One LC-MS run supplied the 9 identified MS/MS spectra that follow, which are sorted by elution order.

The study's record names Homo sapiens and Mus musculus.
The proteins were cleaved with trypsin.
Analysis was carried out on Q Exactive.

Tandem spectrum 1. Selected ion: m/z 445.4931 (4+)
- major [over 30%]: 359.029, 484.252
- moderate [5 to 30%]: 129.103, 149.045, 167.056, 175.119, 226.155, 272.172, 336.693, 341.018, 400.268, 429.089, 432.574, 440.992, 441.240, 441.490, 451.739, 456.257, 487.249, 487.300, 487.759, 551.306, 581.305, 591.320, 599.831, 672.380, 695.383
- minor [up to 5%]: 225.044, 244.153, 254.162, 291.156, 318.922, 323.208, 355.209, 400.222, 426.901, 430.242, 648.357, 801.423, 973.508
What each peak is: 175.12 -> y1 +R, 272.17 -> y2 +P, 400.27 -> y3 +K, 487.30 -> y4 +S, 244.15 -> y4++, 672.38 -> y6 +GQ, 336.69 -> y6++, 801.42 -> y7 +E, 451.74 -> y8++ +T, 973.51 -> y9 +A, 551.31 -> y10++ +K, 599.83 -> y11++ +P, 400.22 -> y11+++, 648.36 -> y12++ +P, 432.57 -> y12+++, 254.16 -> b2 +RP, 355.21 -> b3 +T, 484.25 -> b4 +E, 581.31 -> b5 +P, 291.16 -> b5++, 591.32 -> y11-NH3++, 430.24 -> b8-H2O++, 456.26 -> a4, 440.99 -> prec-H2O++++, 441.24 -> prec-NH3++++, 226.16 -> int PK, 323.21 -> int PPK, 441.49 -> prec-NH3++++ isotope
Top candidate: RPTEPPKATEGQSKPR
How sure: 99%

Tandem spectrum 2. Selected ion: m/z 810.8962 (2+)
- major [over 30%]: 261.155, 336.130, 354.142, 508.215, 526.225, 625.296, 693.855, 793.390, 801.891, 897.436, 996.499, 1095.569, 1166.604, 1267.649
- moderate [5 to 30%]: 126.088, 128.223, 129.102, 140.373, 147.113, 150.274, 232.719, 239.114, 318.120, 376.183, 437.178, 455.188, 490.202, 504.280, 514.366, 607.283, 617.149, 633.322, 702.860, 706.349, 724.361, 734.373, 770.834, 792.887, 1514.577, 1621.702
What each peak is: 147.11 -> y1 +K, 261.16 -> y2 +N, 376.18 -> y3 +D, 504.28 -> y4 +K, 633.32 -> y5 +E, 734.37 -> y6 +T, 897.44 -> y7 +Y, 996.50 -> y8 +V, 1095.57 -> y9 +V, 1166.60 -> y10 +A, 1267.65 -> y11 +T, 702.86 -> y12++ +H, 354.14 -> b3 +ESH, 455.19 -> b4 +T, 526.23 -> b5 +A, 625.30 -> b6 +V, 724.36 -> b7 +V, 129.10 -> y1-H2O, 693.86 -> y12-H2O++, 336.13 -> b3-H2O, 437.18 -> b4-H2O, 508.22 -> b5-H2O, 607.28 -> b6-H2O, 706.35 -> b7-H2O, 801.89 -> prec-H2O++, 239.11 -> int HT
Top candidate: ESHTAVVYTEKDNK
How sure: 99%

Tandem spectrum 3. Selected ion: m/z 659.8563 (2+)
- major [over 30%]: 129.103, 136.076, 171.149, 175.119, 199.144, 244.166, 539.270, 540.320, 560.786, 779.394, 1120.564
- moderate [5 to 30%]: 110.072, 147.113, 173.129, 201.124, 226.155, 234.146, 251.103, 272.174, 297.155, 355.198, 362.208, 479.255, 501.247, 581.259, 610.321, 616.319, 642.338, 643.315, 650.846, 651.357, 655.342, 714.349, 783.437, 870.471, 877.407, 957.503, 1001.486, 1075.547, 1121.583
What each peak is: 147.11 -> y1 +K, 244.17 -> y2 +P, 540.32 -> y5 +PAQ, 655.34 -> y6 +D, 783.44 -> y7 +K, 870.47 -> y8 +S, 957.50 -> y9 +S, 479.26 -> y9++, 1120.56 -> y10 +Y, 560.79 -> y10++, 610.32 -> y11++ +V, 199.14 -> b2 +VV, 362.21 -> b3 +Y, 779.39 -> b7, 1075.55 -> b10 +PAQ, 129.10 -> y1-H2O, 226.16 -> y2-H2O, 355.20 -> y3-NH3, 171.15 -> a2, 650.85 -> prec-H2O++, 251.10 -> int YS, 297.16 -> int PAQ, 136.08 -> immonium Y
Top candidate: VVYSSKDPAQPK
How sure: 99%

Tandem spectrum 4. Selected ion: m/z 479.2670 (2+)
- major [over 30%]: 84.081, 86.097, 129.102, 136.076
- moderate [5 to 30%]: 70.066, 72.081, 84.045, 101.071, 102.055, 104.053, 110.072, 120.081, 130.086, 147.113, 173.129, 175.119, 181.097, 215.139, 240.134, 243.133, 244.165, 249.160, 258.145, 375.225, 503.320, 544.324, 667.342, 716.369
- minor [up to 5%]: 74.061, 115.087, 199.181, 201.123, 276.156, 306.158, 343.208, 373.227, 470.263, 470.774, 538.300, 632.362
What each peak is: 147.11 -> y1 +K, 276.16 -> y2 +E, 375.23 -> y3 +V, 503.32 -> y4 +K, 632.36 -> y5 +E, 373.23 -> y6++ +L, 129.10 -> y1-H2O, 130.09 -> y1-NH3, 258.15 -> y2-H2O, 84.05 -> a1, 470.26 -> prec-H2O++, 72.08 -> immonium V, 74.06 -> immonium T, 84.08 -> immonium K-NH3, 86.10 -> immonium L/I, 101.07 -> immonium Q, 102.06 -> immonium E
Top candidate: [Gln->pyro-Glu]-QTLEKVEK
How sure: 99%

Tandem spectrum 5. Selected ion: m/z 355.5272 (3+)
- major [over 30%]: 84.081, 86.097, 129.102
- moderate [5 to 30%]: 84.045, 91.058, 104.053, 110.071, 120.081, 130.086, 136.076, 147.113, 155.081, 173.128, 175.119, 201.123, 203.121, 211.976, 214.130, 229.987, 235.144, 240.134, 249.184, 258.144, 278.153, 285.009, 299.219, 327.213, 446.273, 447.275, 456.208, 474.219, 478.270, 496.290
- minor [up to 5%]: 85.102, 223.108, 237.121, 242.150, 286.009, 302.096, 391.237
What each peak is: 147.11 -> y1 +K, 278.15 -> y2 +M, 391.24 -> y3 +L, 478.27 -> y4 +S, 258.14 -> b2 +KE, 474.22 -> b4 +ES, 129.10 -> y1-H2O, 130.09 -> y1-NH3, 240.13 -> b2-H2O, 456.21 -> b4-H2O, 84.05 -> immonium E-H2O, 84.08 -> immonium K-NH3, 86.10 -> immonium L/I, 104.05 -> immonium M
Top candidate: KEESISLMK
How sure: 99%

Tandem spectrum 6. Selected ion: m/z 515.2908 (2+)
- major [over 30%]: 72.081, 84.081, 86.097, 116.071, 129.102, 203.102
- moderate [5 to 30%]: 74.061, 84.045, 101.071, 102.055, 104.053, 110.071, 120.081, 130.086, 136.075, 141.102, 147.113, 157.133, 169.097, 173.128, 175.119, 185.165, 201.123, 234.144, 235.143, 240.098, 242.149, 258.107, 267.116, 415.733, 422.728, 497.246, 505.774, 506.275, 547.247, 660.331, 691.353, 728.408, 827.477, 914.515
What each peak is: 116.07 -> y1 +P, 203.10 -> y2 +S, 728.41 -> b6, 827.48 -> b7 +V, 914.52 -> b8 +S, 173.13 -> int LS-CO, 201.12 -> int LS, 72.08 -> immonium V, 84.08 -> immonium K-NH3, 86.10 -> immonium L/I, 110.07 -> immonium H, 136.08 -> immonium Y
Top candidate: KHLSYVVSP
How sure: 90%

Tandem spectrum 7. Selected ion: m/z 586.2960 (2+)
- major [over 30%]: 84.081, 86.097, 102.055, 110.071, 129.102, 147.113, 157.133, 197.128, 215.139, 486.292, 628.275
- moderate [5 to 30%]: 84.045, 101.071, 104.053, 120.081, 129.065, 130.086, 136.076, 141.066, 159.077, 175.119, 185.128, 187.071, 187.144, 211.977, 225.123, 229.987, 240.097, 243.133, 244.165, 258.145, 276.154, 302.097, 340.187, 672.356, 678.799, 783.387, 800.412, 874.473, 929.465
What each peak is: 147.11 -> y1 +K, 276.15 -> y2 +E, 486.29 -> y4 +PL, 672.36 -> y6 +GE, 800.41 -> y7 +Q, 929.47 -> y8 +E, 243.13 -> b2 +EL, 129.10 -> y1-H2O, 130.09 -> y1-NH3, 258.15 -> y2-H2O, 783.39 -> y7-NH3, 225.12 -> b2-H2O, 102.06 -> a1, 215.14 -> a2, 159.08 -> int GE-CO, 187.07 -> int GE, 340.19 -> int EPL, 84.05 -> immonium E-H2O, 84.08 -> immonium K-NH3, 86.10 -> immonium L/I, 101.07 -> immonium Q
Top candidate: ELEQGEPLEK
How sure: 98%

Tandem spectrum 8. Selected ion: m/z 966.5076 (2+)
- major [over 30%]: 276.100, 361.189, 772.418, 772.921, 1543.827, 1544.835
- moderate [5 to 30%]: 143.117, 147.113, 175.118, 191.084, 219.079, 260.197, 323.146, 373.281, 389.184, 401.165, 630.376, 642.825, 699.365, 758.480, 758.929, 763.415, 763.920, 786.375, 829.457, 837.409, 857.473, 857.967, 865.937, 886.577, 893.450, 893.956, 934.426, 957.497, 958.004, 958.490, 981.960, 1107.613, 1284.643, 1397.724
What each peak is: 147.11 -> y1 +K, 260.20 -> y2 +L, 373.28 -> y3 +I, 630.38 -> y5 +QE, 758.48 -> y6 +K, 886.58 -> y7 +K, 1543.83 -> y13, 772.42 -> y13++, 857.47 -> y15++ +GL, 219.08 -> b2 +SM, 276.10 -> b3 +G, 389.18 -> b4 +L, 893.45 -> b16++, 763.42 -> y13-H2O++, 191.08 -> a2, 361.19 -> a4, 957.50 -> prec-H2O++, 401.17 -> int PTSD, 763.92 -> y13-H2O++ isotope, 772.92 -> y13++ isotope, 857.97 -> y15++ isotope, 893.96 -> b16++ isotope, 958.00 -> prec-H2O++ isotope, 1544.84 -> y13 isotope
Top candidate: SMGLPTSDEQKKQEILK
How sure: 99%

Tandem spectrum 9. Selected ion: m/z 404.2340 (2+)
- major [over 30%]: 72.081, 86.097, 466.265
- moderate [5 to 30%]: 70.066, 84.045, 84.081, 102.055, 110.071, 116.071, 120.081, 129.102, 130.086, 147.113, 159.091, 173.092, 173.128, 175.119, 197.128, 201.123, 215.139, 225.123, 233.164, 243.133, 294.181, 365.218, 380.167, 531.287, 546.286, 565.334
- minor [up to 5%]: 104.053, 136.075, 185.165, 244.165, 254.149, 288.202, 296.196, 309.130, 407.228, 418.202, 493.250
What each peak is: 147.11 -> y1 +K, 365.22 -> y3 +FA, 466.27 -> y4 +T, 565.33 -> y5 +V, 243.13 -> b2 +EL, 129.10 -> y1-H2O, 130.09 -> y1-NH3, 201.12 -> y2-NH3, 225.12 -> b2-H2O, 102.06 -> a1, 215.14 -> a2, 72.08 -> immonium V, 84.05 -> immonium E-H2O, 84.08 -> immonium K-NH3, 86.10 -> immonium L/I, 120.08 -> immonium F
Top candidate: ELVTFAK
How sure: 95%